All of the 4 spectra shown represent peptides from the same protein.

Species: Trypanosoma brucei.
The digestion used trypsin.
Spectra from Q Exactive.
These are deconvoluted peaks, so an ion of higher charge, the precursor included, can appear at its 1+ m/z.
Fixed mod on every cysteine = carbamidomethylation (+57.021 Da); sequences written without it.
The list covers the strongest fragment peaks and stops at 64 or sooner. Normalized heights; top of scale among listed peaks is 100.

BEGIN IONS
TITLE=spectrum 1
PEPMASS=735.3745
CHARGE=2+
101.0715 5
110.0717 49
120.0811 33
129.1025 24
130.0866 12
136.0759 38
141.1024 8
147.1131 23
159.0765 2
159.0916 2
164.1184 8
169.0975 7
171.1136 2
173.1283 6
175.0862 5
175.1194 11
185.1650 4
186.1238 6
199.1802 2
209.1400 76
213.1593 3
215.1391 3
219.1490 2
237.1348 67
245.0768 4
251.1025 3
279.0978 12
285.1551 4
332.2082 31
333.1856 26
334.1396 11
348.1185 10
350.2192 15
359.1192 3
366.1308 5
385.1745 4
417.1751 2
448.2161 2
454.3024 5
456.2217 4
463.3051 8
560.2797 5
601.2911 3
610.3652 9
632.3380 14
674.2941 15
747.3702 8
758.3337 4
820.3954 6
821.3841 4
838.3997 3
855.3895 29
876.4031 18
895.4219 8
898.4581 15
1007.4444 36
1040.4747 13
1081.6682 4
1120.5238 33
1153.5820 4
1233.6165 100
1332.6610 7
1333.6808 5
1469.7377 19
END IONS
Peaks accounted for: 110.0717 is H immonium | 159.0765 is int. TG | 175.1194 is y1+ | 185.1650 is int. VL-CO | 209.1400 is a2+ | 213.1593 is int. VL | 237.1348 is b2+ | 245.0768 is int. ED | 332.2082 is b3-H2O+ | 333.1856 is y3+ | 350.2192 is b3+ | 448.2161 is y4+ | 463.3051 is b4+ | 560.2797 is b10-H2O++ | 632.3380 is y6+ | 747.3702 is y7+ | 820.3954 is b7-H2O+ | 838.3997 is b7+ | 876.4031 is y8+ | 1007.4444 is y9+ | 1120.5238 is y10+ | 1233.6165 is y11+ | 1332.6610 is y12+ | 1469.7377 is prec+
Shortlist:
1) HVLIMEDIADTGR	very strong, 99%

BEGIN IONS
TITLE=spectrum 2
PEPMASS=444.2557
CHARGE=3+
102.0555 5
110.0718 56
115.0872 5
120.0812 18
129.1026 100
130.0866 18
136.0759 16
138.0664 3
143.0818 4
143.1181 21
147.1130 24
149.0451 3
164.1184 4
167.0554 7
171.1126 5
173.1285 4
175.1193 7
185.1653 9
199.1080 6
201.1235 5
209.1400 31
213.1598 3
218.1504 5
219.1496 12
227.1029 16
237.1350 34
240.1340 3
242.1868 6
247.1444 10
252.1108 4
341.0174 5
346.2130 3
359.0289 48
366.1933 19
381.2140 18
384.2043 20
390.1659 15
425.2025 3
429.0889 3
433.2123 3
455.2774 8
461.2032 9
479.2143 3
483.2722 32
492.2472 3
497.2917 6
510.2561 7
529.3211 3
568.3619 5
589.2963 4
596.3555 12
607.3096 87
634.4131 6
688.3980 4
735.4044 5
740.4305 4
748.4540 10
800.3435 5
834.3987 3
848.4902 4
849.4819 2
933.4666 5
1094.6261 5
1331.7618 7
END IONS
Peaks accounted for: 102.0555 is E immonium | 110.0718 is H immonium | 120.0812 is F immonium | 129.1026 is y1-H2O+ | 130.0866 is y1-NH3+ | 136.0759 is Y immonium | 147.1130 is y1+ | 185.1653 is int. VL-CO | 199.1080 is int. PE-CO | 201.1235 is y2-NH3+ | 209.1400 is a2+ | 213.1598 is int. VL | 218.1504 is y2+ | 219.1496 is int. VF-CO | 227.1029 is int. PE | 237.1350 is b2+ | 242.1868 is int. LK | 247.1444 is int. VF | 346.2130 is int. VFV | 366.1933 is b3-H2O+ | 381.2140 is y3+ | 384.2043 is b3+ | 390.1659 is int. PEY | 455.2774 is a4+ | 461.2032 is int. PEYA | 483.2722 is b4+ | 492.2472 is y4-H2O+ | 510.2561 is y4+ | 568.3619 is a5+ | 589.2963 is y5-H2O+ | 596.3555 is b5+ | 607.3096 is y5+ | 735.4044 is y6+ | 848.4902 is y7+ | 1094.6261 is y9+
Shortlist:
1) HVFVLKPEYAK	very strong, 99%

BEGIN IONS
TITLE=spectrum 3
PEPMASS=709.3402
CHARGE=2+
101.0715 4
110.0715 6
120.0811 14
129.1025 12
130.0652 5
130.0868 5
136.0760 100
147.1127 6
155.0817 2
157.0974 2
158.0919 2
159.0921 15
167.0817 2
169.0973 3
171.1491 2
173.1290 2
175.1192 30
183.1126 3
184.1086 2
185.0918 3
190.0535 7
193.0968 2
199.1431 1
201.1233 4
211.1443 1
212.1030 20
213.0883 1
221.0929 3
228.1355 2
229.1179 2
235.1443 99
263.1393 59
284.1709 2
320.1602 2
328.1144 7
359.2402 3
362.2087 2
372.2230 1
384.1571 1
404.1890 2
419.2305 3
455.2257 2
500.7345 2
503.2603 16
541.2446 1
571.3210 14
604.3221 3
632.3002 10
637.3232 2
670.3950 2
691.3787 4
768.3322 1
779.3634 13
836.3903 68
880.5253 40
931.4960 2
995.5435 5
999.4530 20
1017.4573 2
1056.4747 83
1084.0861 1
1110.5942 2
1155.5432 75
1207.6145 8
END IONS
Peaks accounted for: 120.0811 is F immonium | 129.1025 is int. VG-CO | 136.0760 is Y immonium | 157.0974 is int. VG | 158.0919 is y1-NH3+ | 171.1491 is int. VV-CO | 175.1192 is y1+ | 193.0968 is int. GY-CO | 199.1431 is int. VV | 201.1233 is int. EV-CO | 221.0929 is int. GY | 229.1179 is int. EV | 235.1443 is a2+ | 263.1393 is b2+ | 320.1602 is int. VGY | 362.2087 is b3+ | 404.1890 is y3+ | 419.2305 is b4+ | 503.2603 is y4+ | 632.3002 is y5+ | 779.3634 is y6+ | 836.3903 is y7+ | 999.4530 is y8+ | 1056.4747 is y9+ | 1155.5432 is y10+
Shortlist:
1) YVVGYGFEVNDR	very strong, 99%

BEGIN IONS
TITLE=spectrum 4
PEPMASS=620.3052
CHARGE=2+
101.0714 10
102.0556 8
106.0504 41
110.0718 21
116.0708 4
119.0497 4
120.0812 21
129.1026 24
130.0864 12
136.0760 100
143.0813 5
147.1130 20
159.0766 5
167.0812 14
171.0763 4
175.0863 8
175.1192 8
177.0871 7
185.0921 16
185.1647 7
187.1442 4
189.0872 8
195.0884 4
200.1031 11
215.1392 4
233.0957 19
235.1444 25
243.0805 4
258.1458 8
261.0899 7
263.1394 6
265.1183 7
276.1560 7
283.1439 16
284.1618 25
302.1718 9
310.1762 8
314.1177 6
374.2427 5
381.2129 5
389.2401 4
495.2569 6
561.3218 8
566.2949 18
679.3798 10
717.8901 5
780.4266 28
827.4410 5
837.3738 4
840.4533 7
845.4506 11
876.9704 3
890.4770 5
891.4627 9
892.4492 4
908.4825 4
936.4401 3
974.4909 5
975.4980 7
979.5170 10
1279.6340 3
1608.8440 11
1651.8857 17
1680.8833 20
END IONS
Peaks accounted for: 101.0714 is Q immonium | 102.0556 is a1+ | 129.1026 is y1-H2O+ | 130.0864 is y1-NH3+ | 136.0760 is Y immonium | 147.1130 is y1+ | 233.0957 is a2+ | 243.0805 is b2-H2O+ | 261.0899 is b2+ | 310.1762 is y2+ | 314.1177 is b3-H2O+ | 381.2129 is y3+ | 495.2569 is y4+ | 566.2949 is y5+ | 679.3798 is y6+ | 780.4266 is y7+ | 890.4770 is y8-H2O+ | 891.4627 is y8-NH3+ | 908.4825 is y8+ | 979.5170 is y9+
Shortlist:
1) EMAQTLANAYK	very strong, 99%

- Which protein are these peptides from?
  Hypoxanthine-guanine phosphoribosyltransferase, putative (Tb10.70.6660, Q38CA1).

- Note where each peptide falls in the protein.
  EMAQTLANAYK (46-56), HVLIMEDIADTGR (142-154), YVVGYGFEVNDR (201-212), HVFVLKPEYAK (218-228).

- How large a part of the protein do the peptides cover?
  That is 47 of 234 residues, so 20%.